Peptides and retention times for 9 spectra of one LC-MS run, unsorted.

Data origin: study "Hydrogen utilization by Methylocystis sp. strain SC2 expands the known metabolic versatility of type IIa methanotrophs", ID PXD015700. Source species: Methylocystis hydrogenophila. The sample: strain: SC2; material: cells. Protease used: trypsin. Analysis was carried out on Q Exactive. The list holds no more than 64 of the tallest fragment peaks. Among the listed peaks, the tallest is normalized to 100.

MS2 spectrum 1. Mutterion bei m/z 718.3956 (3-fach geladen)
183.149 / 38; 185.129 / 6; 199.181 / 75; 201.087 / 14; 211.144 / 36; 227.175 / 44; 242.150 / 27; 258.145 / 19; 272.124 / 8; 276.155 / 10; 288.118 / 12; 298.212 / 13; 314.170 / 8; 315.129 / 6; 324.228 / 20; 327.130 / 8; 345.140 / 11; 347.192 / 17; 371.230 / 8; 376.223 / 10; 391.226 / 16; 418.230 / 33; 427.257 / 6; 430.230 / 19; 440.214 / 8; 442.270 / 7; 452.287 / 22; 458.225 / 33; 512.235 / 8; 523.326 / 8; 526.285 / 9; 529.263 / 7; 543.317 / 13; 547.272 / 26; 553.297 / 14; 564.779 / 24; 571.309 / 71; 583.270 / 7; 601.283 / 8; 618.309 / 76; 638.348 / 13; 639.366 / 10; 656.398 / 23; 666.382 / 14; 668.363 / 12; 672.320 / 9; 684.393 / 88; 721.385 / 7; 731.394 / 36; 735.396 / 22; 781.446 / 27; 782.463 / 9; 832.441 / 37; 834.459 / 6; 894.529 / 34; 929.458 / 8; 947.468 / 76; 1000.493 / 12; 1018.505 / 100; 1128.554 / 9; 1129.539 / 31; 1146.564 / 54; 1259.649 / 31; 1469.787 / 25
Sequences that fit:
#1 IIAESGIPIIQADTLAEAAEK (prob. 0.99)
Peaks accounted for:
183.149 → internal-IP-CO
185.129 → internal-IA
199.181 → a2
201.087 → internal-AE
211.144 → internal-IP
227.175 → b2
242.150 → internal-IQ
258.145 → y2-H2O
272.124 → internal-AEA
276.155 → y2
288.118 → internal-AES
298.212 → b3
314.170 → internal-IAE
315.129 → internal-QAD
324.228 → internal-IPI
345.140 → internal-AESG
347.192 → y3
418.230 → y4
427.257 → b4
452.287 → internal-PIIQ
523.326 → internal-PIIQA
529.263 → y5-H2O
543.317 → a6
547.272 → y5
553.297 → b6-H2O
564.779 → y11-H2O 2+
571.309 → b6
601.283 → y6-NH3
618.309 → y6
638.348 → internal-PIIQAD
656.398 → a7
666.382 → b7-H2O
684.393 → b7
731.394 → y7
735.396 → y14 2+
781.446 → b8
832.441 → y8
894.529 → b9
929.458 → y9-H2O
947.468 → y9
1000.493 → y10-H2O
1018.505 → y10
1128.554 → y11-H2O
1129.539 → y11-NH3
1146.564 → y11
1259.649 → y12
1469.787 → y14
Eluted at 96.6 min

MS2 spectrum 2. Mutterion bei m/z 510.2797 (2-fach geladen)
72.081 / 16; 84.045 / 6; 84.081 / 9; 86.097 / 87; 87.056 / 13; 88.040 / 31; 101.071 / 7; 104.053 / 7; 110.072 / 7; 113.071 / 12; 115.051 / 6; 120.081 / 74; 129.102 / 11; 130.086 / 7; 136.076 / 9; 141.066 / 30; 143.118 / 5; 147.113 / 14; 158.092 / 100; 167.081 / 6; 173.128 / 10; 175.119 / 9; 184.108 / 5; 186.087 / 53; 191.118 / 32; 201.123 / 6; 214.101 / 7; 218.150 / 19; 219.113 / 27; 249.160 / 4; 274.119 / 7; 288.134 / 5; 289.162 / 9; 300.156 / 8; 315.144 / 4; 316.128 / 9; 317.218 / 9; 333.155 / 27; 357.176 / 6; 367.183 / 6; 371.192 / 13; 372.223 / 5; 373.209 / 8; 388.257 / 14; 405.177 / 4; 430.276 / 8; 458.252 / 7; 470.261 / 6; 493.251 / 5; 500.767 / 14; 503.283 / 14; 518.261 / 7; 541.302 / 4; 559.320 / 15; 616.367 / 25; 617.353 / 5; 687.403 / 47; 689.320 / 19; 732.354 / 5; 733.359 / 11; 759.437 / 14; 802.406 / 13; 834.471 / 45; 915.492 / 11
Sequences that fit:
#1 NAFALDAVAK (prob. 0.99)
Peaks accounted for:
72.081 → imm(V)
84.081 → imm(K-NH3)
86.097 → imm(L/I)
87.056 → a1
88.040 → imm(D)
120.081 → imm(F)
129.102 → y1-H2O
130.086 → y1-NH3
147.113 → y1
158.092 → a2
186.087 → b2
191.118 → internal-AF-CO
201.123 → y2-NH3
218.150 → y2
219.113 → internal-AF
300.156 → internal-ALD
315.144 → b3-H2O
316.128 → b3-NH3
317.218 → y3
333.155 → b3
357.176 → internal-DAVA
371.192 → internal-ALDA
388.257 → y4
503.283 → y5
616.367 → y6
687.403 → y7
802.406 → b8
834.471 → y8
Eluted at 58.1 min

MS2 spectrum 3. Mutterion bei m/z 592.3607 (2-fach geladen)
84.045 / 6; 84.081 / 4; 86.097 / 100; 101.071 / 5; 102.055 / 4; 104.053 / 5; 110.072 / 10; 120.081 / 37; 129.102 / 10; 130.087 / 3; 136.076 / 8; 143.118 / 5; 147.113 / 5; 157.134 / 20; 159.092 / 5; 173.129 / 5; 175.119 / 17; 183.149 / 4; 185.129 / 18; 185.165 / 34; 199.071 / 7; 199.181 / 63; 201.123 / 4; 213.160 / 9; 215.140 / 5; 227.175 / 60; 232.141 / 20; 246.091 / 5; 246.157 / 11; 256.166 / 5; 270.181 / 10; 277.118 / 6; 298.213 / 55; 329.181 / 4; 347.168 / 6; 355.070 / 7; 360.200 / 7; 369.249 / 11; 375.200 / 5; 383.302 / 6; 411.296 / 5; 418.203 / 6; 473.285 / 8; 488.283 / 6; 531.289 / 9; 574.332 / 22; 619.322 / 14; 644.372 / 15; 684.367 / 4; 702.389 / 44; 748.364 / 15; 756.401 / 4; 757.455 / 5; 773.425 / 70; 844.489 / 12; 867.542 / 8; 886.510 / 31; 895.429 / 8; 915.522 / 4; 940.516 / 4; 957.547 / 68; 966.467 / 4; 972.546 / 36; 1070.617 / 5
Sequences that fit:
#1 LLALAQTLNAR (prob. 0.99)
Peaks accounted for:
84.045 → imm(Q-NH3)
86.097 → imm(L/I)
101.071 → imm(Q)
157.134 → internal-LA-CO
175.119 → y1
185.129 → internal-LA
199.181 → a2
215.140 → internal-TL
227.175 → b2
246.157 → y2
256.166 → internal-ALA
298.213 → b3
329.181 → internal-TLN
360.200 → y3
369.249 → internal-LALA
383.302 → a4
411.296 → b4
473.285 → y4
574.332 → y5
702.389 → y6
756.401 → y7-NH3
773.425 → y7
886.510 → y8
940.516 → y9-NH3
957.547 → y9
Eluted at 71.2 min

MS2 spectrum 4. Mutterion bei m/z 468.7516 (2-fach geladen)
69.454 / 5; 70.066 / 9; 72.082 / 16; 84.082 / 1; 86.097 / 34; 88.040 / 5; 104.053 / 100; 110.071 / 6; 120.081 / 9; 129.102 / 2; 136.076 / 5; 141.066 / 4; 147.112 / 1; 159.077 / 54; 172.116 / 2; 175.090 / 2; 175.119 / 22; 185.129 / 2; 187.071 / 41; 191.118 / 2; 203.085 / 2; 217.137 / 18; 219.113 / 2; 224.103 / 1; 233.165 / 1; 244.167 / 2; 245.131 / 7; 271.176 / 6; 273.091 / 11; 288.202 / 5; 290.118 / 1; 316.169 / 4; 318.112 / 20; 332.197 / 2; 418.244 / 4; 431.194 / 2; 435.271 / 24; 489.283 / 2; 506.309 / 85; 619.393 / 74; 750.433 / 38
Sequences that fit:
#1 DAMLAFIR (prob. 0.99)
Peaks accounted for:
86.097 → imm(L/I)
88.040 → a1
104.053 → imm(M)
120.081 → imm(F)
159.077 → a2
175.090 → internal-AM-CO
175.119 → y1
185.129 → internal-LA
187.071 → b2
191.118 → internal-AF-CO
203.085 → internal-AM
217.137 → internal-ML-CO
219.113 → internal-AF
245.131 → internal-ML
271.176 → y2-NH3
288.202 → y2
290.118 → a3
316.169 → internal-AML
318.112 → b3
332.197 → internal-LAF
418.244 → y3-NH3
431.194 → b4
435.271 → y3
489.283 → y4-NH3
506.309 → y4
619.393 → y5
750.433 → y6
Eluted at 80.7 min

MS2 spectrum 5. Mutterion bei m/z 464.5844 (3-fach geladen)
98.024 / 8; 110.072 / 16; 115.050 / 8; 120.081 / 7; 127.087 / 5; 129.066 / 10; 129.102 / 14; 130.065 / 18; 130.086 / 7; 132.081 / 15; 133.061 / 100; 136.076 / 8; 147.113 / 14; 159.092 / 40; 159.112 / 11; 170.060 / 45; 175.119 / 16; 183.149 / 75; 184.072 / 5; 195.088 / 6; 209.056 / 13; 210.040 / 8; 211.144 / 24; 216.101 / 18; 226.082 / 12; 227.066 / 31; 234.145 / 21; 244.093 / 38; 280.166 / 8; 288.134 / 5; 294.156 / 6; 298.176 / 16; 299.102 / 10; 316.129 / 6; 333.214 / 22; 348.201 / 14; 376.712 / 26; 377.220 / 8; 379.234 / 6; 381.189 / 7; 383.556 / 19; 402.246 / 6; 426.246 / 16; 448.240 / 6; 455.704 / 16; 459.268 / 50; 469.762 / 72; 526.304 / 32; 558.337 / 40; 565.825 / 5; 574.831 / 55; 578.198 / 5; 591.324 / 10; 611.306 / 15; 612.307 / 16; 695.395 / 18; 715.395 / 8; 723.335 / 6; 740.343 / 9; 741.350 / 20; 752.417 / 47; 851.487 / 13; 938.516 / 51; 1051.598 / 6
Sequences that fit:
#1 DQPISVGHVGGAVR (prob. 0.99)
Peaks accounted for:
110.072 → imm(H)
115.050 → internal-GG
129.066 → internal-GA
175.119 → y1
183.149 → internal-PI-CO
195.088 → internal-GH
211.144 → internal-PI
216.101 → a2
226.082 → b2-H2O
227.066 → b2-NH3
244.093 → b2
280.166 → internal-PIS-H2O
294.156 → internal-VGH
298.176 → internal-PIS
348.201 → y7 2+
376.712 → y8 2+
381.189 → internal-SVGH
383.556 → y12 3+
402.246 → y4
426.246 → y9 2+
459.268 → y5
469.762 → y10 2+
526.304 → y11 2+
558.337 → y6
565.825 → y12-H2O 2+
574.831 → y12 2+
591.324 → internal-PISVGH
695.395 → y7
752.417 → y8
851.487 → y9
938.516 → y10
1051.598 → y11
Likely also present: WEYDVSK (2+, m/z 463.72): y1 147.113, y2 234.145, b2 316.129, y3 333.214, y4 448.240, y5 611.306, y6 740.343
Eluted at 41.0 min

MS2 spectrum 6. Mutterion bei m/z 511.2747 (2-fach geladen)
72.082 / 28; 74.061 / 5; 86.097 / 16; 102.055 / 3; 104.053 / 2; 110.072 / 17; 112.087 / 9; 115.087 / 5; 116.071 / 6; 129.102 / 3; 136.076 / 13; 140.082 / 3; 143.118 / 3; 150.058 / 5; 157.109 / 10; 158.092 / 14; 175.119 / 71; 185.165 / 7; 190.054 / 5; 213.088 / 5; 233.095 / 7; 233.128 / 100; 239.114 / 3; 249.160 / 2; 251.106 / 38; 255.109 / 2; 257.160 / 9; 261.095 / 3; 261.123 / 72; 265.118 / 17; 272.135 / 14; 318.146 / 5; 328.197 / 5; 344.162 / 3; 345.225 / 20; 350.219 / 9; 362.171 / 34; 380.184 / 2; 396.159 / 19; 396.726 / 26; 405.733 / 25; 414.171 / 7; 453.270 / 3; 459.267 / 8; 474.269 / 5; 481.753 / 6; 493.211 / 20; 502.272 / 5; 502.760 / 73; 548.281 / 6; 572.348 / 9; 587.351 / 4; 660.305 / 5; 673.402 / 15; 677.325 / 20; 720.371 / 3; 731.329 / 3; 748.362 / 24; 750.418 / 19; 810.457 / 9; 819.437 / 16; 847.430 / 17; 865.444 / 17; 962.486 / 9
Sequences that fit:
#1 RDYIGIER (prob. 0.99)
Peaks accounted for:
86.097 → imm(L/I)
102.055 → imm(E)
112.087 → imm(R-NH3)
136.076 → imm(Y)
157.109 → y1-H2O
158.092 → y1-NH3
175.119 → y1
255.109 → b2-NH3
272.135 → b2
474.269 → y4
502.272 → parent-H2O 2+
502.760 → parent-NH3 2+
548.281 → b4
587.351 → y5
750.418 → y6
819.437 → a7
847.430 → b7
865.444 → y7
Eluted at 31.2 min

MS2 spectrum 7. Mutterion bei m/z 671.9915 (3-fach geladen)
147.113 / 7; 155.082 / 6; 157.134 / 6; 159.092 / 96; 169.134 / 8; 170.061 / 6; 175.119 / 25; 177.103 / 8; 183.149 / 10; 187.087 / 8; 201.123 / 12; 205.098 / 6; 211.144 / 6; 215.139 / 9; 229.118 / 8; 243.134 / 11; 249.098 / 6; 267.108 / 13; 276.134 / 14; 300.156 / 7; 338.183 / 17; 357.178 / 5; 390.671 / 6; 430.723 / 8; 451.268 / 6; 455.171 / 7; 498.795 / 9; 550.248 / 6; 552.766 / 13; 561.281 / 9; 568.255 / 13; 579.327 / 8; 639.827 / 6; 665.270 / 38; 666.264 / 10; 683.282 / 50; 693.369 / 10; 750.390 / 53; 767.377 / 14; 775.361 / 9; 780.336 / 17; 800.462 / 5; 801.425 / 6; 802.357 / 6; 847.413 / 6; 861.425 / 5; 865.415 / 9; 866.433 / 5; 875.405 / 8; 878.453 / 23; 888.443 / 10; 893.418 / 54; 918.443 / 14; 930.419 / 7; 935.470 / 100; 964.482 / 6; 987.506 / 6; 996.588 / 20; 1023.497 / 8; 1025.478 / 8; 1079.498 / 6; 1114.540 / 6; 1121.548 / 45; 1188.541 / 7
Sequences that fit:
#1 EHGMLDPLWGQGNQIYR (prob. 0.99)
Peaks accounted for:
159.092 → imm(W)
175.119 → y1
183.149 → internal-PL-CO
201.123 → internal-LD-CO
211.144 → internal-PL
229.118 → internal-LD
249.098 → b2-H2O
267.108 → b2
338.183 → y2
390.671 → b7 2+
451.268 → y3
455.171 → b4
550.248 → b5-H2O
552.766 → y9-NH3 2+
561.281 → y9 2+
568.255 → b5
579.327 → y4
665.270 → b6-H2O
683.282 → b6
693.369 → y5
750.390 → y6
780.336 → b7
861.425 → y7-NH3
875.405 → b8-H2O
878.453 → y7
893.418 → b8
918.443 → y8-NH3
935.470 → y8
1079.498 → b9
1121.548 → y9
Eluted at 78.3 min

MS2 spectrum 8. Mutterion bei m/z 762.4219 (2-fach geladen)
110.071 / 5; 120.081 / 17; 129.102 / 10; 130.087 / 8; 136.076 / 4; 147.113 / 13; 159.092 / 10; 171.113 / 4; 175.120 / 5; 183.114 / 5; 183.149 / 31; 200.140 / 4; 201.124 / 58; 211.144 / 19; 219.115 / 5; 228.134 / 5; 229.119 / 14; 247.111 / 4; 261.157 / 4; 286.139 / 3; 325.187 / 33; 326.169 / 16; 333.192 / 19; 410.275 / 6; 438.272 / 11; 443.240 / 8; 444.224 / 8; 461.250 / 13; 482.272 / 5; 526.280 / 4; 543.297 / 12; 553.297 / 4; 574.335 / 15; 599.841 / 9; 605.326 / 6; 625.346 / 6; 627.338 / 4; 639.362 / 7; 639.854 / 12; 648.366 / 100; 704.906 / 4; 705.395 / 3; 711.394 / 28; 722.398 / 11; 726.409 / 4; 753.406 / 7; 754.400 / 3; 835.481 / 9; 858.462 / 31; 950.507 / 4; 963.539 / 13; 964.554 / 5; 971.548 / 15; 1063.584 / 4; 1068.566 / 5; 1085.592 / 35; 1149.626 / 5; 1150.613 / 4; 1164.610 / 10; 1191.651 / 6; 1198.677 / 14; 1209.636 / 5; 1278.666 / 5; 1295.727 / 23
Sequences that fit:
#1 DLPLNLFHIQWK (prob. 0.99)
Peaks accounted for:
110.071 → imm(H)
120.081 → imm(F)
129.102 → y1-H2O
130.087 → y1-NH3
147.113 → y1
159.092 → imm(W)
183.149 → internal-LP-CO
200.140 → internal-LN-CO
201.124 → a2
211.144 → internal-LP
228.134 → internal-LN
229.119 → b2
325.187 → internal-PLN
326.169 → b3
333.192 → y2
438.272 → internal-LPLN
443.240 → y3-H2O
444.224 → y3-NH3
461.250 → y3
526.280 → internal-FHIQ
543.297 → y8 2+
553.297 → b5
574.335 → y4
599.841 → y9 2+
639.854 → y10-NH3 2+
648.366 → y10 2+
704.906 → y11 2+
711.394 → y5
722.398 → internal-PLNLFH
858.462 → y6
950.507 → b8
971.548 → y7
1063.584 → b9
1068.566 → y8-NH3
1085.592 → y8
1191.651 → b10
1198.677 → y9
1295.727 → y10
Eluted at 108.3 min

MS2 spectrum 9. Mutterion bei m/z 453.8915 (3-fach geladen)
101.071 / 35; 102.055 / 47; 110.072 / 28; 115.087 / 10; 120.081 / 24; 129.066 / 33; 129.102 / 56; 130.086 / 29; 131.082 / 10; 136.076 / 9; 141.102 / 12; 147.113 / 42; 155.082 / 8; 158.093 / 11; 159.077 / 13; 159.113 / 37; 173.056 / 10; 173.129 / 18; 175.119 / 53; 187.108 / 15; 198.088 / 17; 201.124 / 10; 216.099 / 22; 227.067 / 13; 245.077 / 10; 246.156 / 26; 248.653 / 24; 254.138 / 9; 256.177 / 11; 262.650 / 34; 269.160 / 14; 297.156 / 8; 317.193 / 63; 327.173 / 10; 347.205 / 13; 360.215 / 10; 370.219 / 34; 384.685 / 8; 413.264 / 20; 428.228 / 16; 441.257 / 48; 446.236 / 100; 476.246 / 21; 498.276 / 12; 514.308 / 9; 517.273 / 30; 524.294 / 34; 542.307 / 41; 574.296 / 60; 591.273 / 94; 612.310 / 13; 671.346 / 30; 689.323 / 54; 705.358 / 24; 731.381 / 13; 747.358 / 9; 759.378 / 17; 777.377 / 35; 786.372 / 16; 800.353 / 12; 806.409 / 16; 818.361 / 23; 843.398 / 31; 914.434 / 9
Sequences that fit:
#1 RVNATEDGAEAAR (prob. 0.99)
Peaks accounted for:
101.071 → internal-GA-CO
102.055 → imm(E)
129.066 → internal-GA
158.093 → y1-NH3
173.056 → internal-DG
175.119 → y1
227.067 → internal-ED-H2O
245.077 → internal-ED
246.156 → y2
256.177 → b2
262.650 → b5-H2O 2+
317.193 → y3
327.173 → b6-H2O 2+
370.219 → b3
384.685 → b7-H2O 2+
413.264 → a4
428.228 → y4-H2O
441.257 → b4
446.236 → y4
514.308 → a5
517.273 → y5
524.294 → b5-H2O
542.307 → b5
574.296 → y6
671.346 → b6
689.323 → y7
786.372 → b7
800.353 → y8-H2O
818.361 → y8
843.398 → b8
914.434 → b9
Eluted at 12.7 min